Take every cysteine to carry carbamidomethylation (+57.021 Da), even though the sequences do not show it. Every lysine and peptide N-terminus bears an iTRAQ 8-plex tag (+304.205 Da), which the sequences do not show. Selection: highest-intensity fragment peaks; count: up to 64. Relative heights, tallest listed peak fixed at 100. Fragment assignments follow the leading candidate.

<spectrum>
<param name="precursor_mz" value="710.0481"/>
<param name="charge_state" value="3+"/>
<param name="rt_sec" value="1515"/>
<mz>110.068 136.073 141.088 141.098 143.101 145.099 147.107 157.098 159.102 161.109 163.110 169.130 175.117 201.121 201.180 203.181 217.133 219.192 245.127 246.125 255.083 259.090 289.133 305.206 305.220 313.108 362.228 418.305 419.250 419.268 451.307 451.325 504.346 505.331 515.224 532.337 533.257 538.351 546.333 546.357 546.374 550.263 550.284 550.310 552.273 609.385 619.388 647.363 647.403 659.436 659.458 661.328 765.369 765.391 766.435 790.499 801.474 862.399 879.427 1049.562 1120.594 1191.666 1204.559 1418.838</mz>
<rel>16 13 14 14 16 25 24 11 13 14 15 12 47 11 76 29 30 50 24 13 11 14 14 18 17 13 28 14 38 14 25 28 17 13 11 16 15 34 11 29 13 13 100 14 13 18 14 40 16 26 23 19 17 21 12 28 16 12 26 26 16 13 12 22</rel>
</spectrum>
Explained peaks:
  451.325 y1
  538.351 y2
  609.385 y3
  418.305 b1
  546.357 b2
  659.436 b3
  1049.562 b7
  1120.594 b8
  661.328 y11-NH3²⁺
Proposed sequence: LQLMGSDAAEAQASK
Match probability: 99%
Other possibilities: none in contention
PTMs: only the fixed ones; Theoretical neutral mass: 2127.1455 Da; Mass error: -10.8 ppm; Measured neutral mass: 2127.122 Da; Residues whose order the peaks leave open: M4-D7, A9-Q12

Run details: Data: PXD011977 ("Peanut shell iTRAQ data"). Derived from Arachis hypogaea. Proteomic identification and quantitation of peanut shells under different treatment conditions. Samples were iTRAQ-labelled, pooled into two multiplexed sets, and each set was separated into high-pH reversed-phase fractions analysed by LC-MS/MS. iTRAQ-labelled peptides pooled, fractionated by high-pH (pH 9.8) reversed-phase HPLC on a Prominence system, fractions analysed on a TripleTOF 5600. Recorded for this sample: run type: fraction series; material: shell; extract: high-pH reversed-phase peptide fraction; itraq channels: mixed treatment conditions. Digestion: trypsin. For these measurements the instrument was TripleTOF 5600.